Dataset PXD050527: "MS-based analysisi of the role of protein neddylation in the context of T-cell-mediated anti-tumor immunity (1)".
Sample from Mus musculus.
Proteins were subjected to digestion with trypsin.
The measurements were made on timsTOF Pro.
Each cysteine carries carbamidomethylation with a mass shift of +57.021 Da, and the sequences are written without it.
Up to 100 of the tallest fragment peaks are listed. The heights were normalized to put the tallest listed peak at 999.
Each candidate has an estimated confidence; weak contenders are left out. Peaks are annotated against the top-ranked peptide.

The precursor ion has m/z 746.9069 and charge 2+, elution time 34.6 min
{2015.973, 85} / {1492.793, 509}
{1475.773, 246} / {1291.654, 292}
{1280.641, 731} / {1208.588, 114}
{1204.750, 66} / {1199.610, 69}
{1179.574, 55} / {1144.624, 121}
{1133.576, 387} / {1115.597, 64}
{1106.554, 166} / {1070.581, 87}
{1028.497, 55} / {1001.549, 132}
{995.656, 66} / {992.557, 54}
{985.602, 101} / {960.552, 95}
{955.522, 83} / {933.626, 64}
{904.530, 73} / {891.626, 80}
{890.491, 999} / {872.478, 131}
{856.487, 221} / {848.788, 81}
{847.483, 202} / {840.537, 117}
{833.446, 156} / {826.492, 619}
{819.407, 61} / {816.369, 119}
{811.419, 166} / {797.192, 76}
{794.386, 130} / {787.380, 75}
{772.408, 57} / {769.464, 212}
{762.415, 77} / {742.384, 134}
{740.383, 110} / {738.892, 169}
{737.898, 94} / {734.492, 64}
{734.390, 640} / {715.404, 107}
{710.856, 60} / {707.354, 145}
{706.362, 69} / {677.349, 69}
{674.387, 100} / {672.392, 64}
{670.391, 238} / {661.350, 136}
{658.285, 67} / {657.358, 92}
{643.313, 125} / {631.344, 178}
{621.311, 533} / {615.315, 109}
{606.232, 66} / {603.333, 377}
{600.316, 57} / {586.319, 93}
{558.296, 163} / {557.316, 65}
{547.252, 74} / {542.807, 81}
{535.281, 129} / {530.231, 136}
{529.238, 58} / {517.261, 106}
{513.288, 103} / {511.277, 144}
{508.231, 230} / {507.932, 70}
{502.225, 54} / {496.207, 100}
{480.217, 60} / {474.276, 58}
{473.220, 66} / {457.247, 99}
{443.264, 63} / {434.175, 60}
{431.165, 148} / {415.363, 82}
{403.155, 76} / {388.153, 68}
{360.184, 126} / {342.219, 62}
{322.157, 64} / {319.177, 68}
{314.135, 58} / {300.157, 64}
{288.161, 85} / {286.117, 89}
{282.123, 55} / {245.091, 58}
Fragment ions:
* 322.157 = y2 +M(ox)R
* 508.231 = y4 +DA
* 621.311 = y5 +I
* 734.390 = y6 +L
* 833.446 = y7 +V
* 890.491 = y8 +G
* 1133.576 = y10 +NE
* 1280.641 = y11 +F
* 474.276 = b4
* 872.478 = b8
* 670.391 = y6-CH4SO
* 769.464 = y7-CH4SO
* 955.522 = y9-CH4SO
* 342.219 = b3-H2O
* 457.247 = b4-NH3
* 643.313 = b6-NH3
* 742.384 = b7-NH3
* 737.898 = precursor-H2O^2
* 1492.793 = precursor
* 300.157 = internal IDA
Potential peptides:
#1 LVFNEGVLIDAM(ox)R (99%)
Modified residues: oxidation on M12; Chemical formula: C66H109N17O20S; Theoretical neutral mass: 1491.7756 Da; Mass error: +15.9 ppm; Bond coverage: 9 of 12; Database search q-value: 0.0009; Protein match: Midasin (Mdn1, A2ANY6); Residues: 1127-1139; Measured neutral mass: 1491.799 Da